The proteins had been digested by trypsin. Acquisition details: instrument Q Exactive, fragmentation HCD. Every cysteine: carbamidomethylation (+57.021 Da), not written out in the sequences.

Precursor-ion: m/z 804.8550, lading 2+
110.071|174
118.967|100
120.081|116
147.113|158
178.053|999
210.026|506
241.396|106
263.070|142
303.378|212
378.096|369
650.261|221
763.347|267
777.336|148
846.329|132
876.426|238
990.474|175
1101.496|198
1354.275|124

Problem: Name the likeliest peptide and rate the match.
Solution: M(+15.99)DDIQNLLDSDDAK
Probability: 0.99

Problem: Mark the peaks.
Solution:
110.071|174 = ?
118.967|100 = ?
120.081|116 = ?
147.113|158 = y1
178.053|999 = ?
210.026|506 = ?
241.396|106 = ?
263.070|142 = b2
303.378|212 = ?
378.096|369 = b3
650.261|221 = y6
763.347|267 = y7
777.336|148 = ?
846.329|132 = ?
876.426|238 = y8
990.474|175 = y9
1101.496|198 = y10-NH3
1354.275|124 = ?

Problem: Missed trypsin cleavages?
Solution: None.